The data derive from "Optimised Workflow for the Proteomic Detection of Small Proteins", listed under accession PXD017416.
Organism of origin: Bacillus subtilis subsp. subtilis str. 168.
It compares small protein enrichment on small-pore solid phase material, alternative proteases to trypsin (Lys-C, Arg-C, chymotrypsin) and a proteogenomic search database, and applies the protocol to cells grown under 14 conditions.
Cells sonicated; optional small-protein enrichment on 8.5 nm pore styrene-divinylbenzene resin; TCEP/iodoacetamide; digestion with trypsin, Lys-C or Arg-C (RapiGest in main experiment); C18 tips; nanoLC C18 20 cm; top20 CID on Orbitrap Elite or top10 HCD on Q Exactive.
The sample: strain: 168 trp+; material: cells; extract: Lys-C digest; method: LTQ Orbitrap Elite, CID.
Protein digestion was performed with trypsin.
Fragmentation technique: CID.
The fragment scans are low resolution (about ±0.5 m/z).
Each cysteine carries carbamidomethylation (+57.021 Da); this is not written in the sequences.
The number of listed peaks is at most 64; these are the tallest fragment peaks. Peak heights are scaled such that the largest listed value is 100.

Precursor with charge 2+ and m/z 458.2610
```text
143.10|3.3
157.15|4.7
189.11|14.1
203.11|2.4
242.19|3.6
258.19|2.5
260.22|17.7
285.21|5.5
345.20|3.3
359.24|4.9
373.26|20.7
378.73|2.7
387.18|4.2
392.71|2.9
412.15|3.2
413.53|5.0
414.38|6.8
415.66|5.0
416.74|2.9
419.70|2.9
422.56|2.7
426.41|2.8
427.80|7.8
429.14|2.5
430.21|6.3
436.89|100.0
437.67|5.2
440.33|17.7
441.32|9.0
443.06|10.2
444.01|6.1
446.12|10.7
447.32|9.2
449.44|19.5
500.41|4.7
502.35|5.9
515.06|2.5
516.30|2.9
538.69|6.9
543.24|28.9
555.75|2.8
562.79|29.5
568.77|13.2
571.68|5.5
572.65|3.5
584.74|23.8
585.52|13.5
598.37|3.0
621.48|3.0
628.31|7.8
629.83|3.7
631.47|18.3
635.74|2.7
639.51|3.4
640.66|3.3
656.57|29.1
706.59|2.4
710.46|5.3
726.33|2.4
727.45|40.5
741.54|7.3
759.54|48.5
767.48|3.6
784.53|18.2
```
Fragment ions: 189.11 y2 +GL, 260.22 y3 +A, 373.26 y4 +I, 502.35 y5 +E, 631.47 y6 +E, 759.54 y7 +K, 157.15 b1 +(+43.01)-I, 285.21 b2 +K, 414.38 b3 +E, 543.24 b4 +E, 656.57 b5 +I, 727.45 b6 +A, 784.53 b7 +G, 242.19 y3-H2O, 741.54 y7-H2O, 710.46 b6-NH3, 767.48 b7-NH3, 449.44 parent-H2O^2
Likeliest peptide: (+43.01)-IKEEIAGL
Estimated confidence: 0.85
Molecular formula: C40H70N10O14
Calculated monoisotopic mass: 914.5073 Da
Explained intensity: 44%
Cleavages seen: 7 of 7
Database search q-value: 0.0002
Species: Bacillus subtilis
Neutral mass: 914.507 Da